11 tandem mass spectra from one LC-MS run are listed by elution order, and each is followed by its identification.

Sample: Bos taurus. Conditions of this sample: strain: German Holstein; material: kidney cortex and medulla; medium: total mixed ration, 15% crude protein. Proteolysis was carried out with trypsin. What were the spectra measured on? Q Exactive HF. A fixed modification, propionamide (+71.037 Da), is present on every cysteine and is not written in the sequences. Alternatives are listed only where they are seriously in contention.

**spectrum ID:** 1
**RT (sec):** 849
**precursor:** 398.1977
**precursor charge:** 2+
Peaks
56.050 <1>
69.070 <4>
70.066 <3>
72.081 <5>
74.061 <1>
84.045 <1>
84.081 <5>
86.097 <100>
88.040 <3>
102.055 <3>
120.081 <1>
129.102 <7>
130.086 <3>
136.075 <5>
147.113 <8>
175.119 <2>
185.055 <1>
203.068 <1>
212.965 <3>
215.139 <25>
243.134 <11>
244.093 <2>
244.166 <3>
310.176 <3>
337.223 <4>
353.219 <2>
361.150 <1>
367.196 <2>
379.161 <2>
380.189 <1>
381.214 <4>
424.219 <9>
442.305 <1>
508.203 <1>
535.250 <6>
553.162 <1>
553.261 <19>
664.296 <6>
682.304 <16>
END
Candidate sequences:
- IEEGGYK [0.99]
Order not shown by the fragments: none
Peak labels: 84.045 -> imm. E-H2O; 84.081 -> imm. K-NH3; 86.097 -> imm. L/I; 102.055 -> imm. E; 129.102 -> y1-H2O; 130.086 -> y1-NH3; 136.075 -> imm. Y; 147.113 -> y1; 215.139 -> a2; 243.134 -> b2; 244.093 -> int. EGG; 310.176 -> y2; 367.196 -> y3; 424.219 -> y4; 535.250 -> y5-H2O; 553.261 -> y5; 664.296 -> y6-H2O; 682.304 -> y6

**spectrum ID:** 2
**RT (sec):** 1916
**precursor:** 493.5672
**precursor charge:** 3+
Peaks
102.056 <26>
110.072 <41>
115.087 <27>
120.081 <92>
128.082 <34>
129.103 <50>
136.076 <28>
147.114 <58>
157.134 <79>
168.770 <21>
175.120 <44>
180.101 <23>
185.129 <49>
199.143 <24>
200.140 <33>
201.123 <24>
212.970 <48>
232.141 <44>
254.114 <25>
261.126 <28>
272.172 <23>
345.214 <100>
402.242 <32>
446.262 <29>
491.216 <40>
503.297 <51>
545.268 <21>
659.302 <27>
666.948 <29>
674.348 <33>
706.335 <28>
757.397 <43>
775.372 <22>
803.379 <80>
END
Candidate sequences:
- LM[+15.9949]ETPANEMTPTK [0.99]
Order not shown by the fragments: L1-M2, P5-A6, E8-M9, P11-T12
Peak labels: 102.056 -> imm. E; 129.103 -> y1-H2O; 147.114 -> y1; 261.126 -> b2; 345.214 -> y3; 446.262 -> y4; 491.216 -> b4; 545.268 -> y10++; 659.302 -> b6; 706.335 -> y6

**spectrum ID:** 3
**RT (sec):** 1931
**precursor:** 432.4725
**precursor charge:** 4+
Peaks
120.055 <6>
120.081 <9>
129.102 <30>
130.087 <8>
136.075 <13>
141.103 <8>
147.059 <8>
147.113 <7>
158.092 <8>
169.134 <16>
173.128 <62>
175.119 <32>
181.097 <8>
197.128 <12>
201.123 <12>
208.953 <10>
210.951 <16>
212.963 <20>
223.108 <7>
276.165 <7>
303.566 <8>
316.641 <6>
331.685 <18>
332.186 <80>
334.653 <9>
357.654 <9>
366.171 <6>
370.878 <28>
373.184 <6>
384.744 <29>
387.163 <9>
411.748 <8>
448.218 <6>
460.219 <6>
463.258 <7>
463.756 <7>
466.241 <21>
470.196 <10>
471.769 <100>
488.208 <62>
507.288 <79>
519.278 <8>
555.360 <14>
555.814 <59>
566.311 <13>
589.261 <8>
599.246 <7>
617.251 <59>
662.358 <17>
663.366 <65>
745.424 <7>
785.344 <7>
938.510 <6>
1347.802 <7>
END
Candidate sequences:
- TRDDEPACGRPLGIR [0.99]
Order not shown by the fragments: T1-D3, G9-R10, P11-I14
Peak labels: 158.092 -> y1-NH3; 175.119 -> y1; 357.654 -> b6++; 370.878 -> y10+++; 373.184 -> b3; 384.744 -> y7++; 387.163 -> int. RDD; 463.258 -> y8-NH3++; 463.756 -> y8-NH3++ M+1; 470.196 -> b4-H2O; 471.769 -> y8++; 488.208 -> b4; 507.288 -> y9++; 555.360 -> y5; 555.814 -> y10++; 589.261 -> a5; 599.246 -> b5-H2O; 617.251 -> b5; 785.344 -> b7

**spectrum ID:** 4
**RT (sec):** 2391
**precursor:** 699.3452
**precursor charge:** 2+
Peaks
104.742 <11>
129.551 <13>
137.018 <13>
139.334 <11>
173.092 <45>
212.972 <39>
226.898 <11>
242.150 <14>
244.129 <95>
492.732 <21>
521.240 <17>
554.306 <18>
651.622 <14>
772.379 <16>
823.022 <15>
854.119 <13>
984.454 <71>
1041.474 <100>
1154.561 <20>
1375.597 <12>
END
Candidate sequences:
- TAALGPDSMGGPAPR [0.90]
Order not shown by the fragments: T1-A2, P6-D7, S8-M9, G10-R15
Peak labels: 173.092 -> b2; 242.150 -> int. ALG; 244.129 -> b3; 492.732 -> y10++; 521.240 -> y11++; 554.306 -> y6; 772.379 -> y8; 984.454 -> y10; 1041.474 -> y11; 1154.561 -> y12

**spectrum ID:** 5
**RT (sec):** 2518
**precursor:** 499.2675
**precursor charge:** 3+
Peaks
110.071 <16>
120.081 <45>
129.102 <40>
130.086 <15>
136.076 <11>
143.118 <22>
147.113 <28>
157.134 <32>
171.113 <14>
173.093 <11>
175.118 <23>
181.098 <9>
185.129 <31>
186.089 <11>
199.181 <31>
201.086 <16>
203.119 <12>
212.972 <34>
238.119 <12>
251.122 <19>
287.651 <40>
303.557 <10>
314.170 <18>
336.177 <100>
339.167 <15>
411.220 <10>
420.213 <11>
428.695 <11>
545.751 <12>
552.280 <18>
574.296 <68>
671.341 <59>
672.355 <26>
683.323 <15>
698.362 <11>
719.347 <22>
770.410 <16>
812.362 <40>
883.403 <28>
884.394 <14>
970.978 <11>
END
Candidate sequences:
- GQGLTGPTLPPGSSAR [0.90]
Order not shown by the fragments: G1-Q2, G3-L9, P11-G12, S13-A15
Peak labels: 175.118 -> y1; 186.089 -> b2; 287.651 -> y6++; 336.177 -> y7++; 339.167 -> b4-NH3; 420.213 -> y4; 574.296 -> y6; 671.341 -> y7

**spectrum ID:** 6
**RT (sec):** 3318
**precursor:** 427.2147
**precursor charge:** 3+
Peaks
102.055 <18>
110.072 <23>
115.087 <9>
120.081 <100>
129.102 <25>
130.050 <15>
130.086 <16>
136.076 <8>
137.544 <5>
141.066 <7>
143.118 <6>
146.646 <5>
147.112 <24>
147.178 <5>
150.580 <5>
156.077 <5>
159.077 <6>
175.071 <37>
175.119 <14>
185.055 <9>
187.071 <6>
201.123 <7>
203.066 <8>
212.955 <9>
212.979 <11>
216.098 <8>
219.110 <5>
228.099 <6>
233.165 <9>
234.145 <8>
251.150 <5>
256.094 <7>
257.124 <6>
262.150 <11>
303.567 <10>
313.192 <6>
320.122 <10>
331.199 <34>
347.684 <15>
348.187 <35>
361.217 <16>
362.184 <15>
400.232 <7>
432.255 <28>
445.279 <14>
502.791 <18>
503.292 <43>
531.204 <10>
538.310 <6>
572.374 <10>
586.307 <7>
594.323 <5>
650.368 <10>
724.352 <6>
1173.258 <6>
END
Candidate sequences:
- SQAEDVFAAVSR [0.99]
Order not shown by the fragments: S1-Q2, A3-D5
Peak labels: 102.055 -> imm. E; 120.081 -> imm. F; 175.119 -> y1; 216.098 -> b2; 262.150 -> y2; 361.217 -> y3; 432.255 -> y4; 503.292 -> y5; 531.204 -> b5; 650.368 -> y6

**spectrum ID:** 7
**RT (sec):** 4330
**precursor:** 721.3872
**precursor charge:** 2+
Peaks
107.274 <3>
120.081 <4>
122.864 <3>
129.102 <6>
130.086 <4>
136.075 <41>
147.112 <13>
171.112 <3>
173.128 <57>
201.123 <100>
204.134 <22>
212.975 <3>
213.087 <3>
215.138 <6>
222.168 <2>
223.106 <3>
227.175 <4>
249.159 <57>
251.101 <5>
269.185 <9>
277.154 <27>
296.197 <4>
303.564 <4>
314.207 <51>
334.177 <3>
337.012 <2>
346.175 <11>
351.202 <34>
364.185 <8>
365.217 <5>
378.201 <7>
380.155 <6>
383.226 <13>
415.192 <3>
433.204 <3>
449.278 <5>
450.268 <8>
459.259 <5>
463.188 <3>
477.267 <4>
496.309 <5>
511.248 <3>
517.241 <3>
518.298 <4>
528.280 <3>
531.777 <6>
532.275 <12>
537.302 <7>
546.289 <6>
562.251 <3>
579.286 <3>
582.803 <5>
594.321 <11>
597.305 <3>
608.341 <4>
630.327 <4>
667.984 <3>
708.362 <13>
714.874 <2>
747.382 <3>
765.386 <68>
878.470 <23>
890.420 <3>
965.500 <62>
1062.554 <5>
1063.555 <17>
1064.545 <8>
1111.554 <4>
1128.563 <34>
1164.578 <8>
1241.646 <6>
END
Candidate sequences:
- SILYSAGEFQKAK [0.90]
Order not shown by the fragments: S1-I2, A6-A12
Peak labels: 120.081 -> imm. F; 129.102 -> y1-H2O; 130.086 -> y1-NH3; 136.075 -> imm. Y; 147.112 -> y1; 173.128 -> a2; 201.123 -> b2; 223.106 -> int. YS-CO; 227.175 -> int. IL; 249.159 -> int. LY-CO; 251.101 -> int. YS; 277.154 -> int. LY; 296.197 -> b3-H2O; 314.207 -> b3; 346.175 -> int. LYS-H2O; 364.185 -> int. LYS; 459.259 -> b4-H2O; 477.267 -> b4; 546.289 -> b5-H2O; 878.470 -> y8; 965.500 -> y9; 1128.563 -> y10; 1241.646 -> y11

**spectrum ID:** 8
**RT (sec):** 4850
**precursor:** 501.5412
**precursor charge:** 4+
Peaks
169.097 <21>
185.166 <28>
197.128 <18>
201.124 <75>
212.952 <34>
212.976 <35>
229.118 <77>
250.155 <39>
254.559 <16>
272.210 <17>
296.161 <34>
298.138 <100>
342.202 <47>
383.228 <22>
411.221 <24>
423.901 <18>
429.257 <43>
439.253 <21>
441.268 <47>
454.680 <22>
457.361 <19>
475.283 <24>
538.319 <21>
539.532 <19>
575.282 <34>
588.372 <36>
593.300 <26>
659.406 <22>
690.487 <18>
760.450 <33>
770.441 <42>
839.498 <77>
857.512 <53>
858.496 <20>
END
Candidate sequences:
- VELVPPTPAEIPTAIQSLK [0.99]
Order not shown by the fragments: V1-E2, P6-I11, Q16-K19
Peak labels: 169.097 -> int. PA; 197.128 -> int. VP; 201.124 -> a2; 229.118 -> b2; 296.161 -> int. PPT; 298.138 -> int. PAE; 342.202 -> b3; 383.228 -> int. IPTA; 411.221 -> int. PAEI; 429.257 -> y8++; 439.253 -> int. ELVP; 441.268 -> b4; 475.283 -> y4; 538.319 -> b5; 588.372 -> y5; 659.406 -> y6; 760.450 -> y7; 839.498 -> y8-H2O; 857.512 -> y8

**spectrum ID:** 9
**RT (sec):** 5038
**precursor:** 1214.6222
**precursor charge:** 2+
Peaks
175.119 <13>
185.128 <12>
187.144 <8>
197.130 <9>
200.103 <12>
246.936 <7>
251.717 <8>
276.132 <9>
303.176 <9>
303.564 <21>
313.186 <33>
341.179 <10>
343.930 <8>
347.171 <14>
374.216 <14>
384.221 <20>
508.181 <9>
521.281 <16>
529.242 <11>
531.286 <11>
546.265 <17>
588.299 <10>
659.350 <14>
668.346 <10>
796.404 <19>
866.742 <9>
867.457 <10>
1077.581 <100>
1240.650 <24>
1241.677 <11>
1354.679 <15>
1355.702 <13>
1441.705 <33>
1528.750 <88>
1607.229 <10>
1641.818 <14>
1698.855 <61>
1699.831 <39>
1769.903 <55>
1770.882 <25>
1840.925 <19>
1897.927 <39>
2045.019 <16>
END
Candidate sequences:
- AIQAFGAAGLSSNYPLAQFFAGAR [0.99]
Order not shown by the fragments: A1-I2, P15-L16, G22-A23
Peak labels: 175.119 -> y1; 185.128 -> b2; 200.103 -> int. QA; 276.132 -> int. QF; 303.176 -> y3; 313.186 -> b3; 347.171 -> int. QAF; 374.216 -> y4; 384.221 -> b4; 521.281 -> y5; 531.286 -> b5; 659.350 -> b7; 668.346 -> y6; 796.404 -> y7; 867.457 -> y8; 1077.581 -> y10; 1240.650 -> y11; 1354.679 -> y12; 1441.705 -> y13; 1528.750 -> y14; 1641.818 -> y15; 1698.855 -> y16; 1769.903 -> y17; 1840.925 -> y18; 1897.927 -> y19; 2045.019 -> y20

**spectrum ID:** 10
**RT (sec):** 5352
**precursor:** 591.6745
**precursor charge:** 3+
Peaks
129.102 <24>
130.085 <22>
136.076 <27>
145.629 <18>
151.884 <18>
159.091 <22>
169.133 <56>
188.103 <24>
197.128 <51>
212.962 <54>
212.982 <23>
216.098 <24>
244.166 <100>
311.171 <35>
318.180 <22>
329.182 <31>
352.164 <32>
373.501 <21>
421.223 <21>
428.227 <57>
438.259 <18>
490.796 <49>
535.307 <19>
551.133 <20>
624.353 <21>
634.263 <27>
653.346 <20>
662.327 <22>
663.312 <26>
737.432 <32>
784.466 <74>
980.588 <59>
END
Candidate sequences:
- NTIFGFLPVLQWLPK [0.90]
Order not shown by the fragments: N1-T2, F4-L7, P8-V9, L10-L13, P14-K15
Peak labels: 129.102 -> y1-H2O; 130.085 -> y1-NH3; 159.091 -> imm. W; 169.133 -> int. PV-CO; 188.103 -> a2; 197.128 -> int. PV; 216.098 -> b2; 244.166 -> y2; 311.171 -> b3-H2O; 318.180 -> int. IFG; 329.182 -> b3; 352.164 -> int. FGF; 428.227 -> int. LQW; 490.796 -> y8++; 624.353 -> int. PVLQW; 662.327 -> b6-H2O; 663.312 -> b6-NH3; 737.432 -> int. PVLQWL; 784.466 -> y6; 980.588 -> y8

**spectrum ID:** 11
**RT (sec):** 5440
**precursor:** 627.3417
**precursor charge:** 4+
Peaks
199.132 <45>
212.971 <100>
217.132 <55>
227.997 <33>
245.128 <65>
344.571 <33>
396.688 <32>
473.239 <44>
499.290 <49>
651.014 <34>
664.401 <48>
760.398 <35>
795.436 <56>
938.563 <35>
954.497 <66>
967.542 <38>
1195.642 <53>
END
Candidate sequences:
- KLEQPMNLIPFVETAMGLLSFK [0.90]
Order not shown by the fragments: K1-Q4, P5-L8, I9-F11, V12-E13, T14-A15, G17-K22
Peak labels: 473.239 -> int. PFVE; 499.290 -> b4; 664.401 -> y6; 795.436 -> y7; 954.497 -> b8; 967.542 -> y9; 1195.642 -> y11